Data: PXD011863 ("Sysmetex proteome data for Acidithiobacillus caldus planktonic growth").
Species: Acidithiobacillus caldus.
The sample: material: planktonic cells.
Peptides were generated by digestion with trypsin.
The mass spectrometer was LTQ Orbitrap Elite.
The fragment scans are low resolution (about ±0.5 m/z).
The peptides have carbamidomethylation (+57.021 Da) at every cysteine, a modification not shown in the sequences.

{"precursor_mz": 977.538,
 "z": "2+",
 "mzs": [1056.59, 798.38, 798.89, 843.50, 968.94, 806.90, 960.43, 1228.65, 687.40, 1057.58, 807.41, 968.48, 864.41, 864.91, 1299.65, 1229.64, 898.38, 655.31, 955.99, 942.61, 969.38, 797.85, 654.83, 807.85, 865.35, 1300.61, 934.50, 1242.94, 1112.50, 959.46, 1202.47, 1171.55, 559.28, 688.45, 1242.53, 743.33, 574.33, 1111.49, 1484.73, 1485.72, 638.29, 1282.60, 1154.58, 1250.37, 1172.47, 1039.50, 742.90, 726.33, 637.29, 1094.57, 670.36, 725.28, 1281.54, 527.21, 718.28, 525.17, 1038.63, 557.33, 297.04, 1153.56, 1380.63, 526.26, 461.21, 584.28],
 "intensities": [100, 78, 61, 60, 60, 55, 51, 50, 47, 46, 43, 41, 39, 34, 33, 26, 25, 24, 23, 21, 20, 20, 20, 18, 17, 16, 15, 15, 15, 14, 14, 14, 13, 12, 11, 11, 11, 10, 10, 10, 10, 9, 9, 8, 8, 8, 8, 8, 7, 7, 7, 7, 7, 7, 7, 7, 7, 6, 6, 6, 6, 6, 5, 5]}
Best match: ILDQGQAGDNVGVLLRGTK, confident
Theoretical neutral mass: 1953.0643 Da | Matched intensity: 57% | Source protein: Elongation factor Tu (tuf, A0A1E7YQP0) | Location: 267-285 | Neutral mass: 1953.061 Da
Assigned peaks: 461.21 [y4], 527.21 [b5], 557.33 [y5-NH3], 574.33 [y5], 637.29 [b6-H2O], 638.29 [b6-NH3], 655.31 [b6], 670.36 [y6-NH3], 687.40 [y6], 688.45 [y6 isotope], 726.33 [b7], 743.33 [y15²⁺], 806.90 [y16²⁺], 843.50 [y8], 864.41 [y17²⁺], 898.38 [b9], 942.61 [y9], 968.48 [p-H2O²⁺], 1038.63 [y10-H2O], 1039.50 [y10-NH3], 1056.59 [y10], 1057.58 [y10 isotope], 1094.57 [b11-NH3], 1111.49 [b11], 1153.56 [y11-H2O], 1154.58 [y11-NH3], 1171.55 [y11], 1172.47 [y11 isotope], 1228.65 [y12], 1229.64 [y12 isotope], 1281.54 [y13-H2O], 1282.60 [y13-NH3], 1299.65 [y13], 1300.61 [y13 isotope], 1380.63 [b14], 1484.73 [y15], 1485.72 [y15 isotope]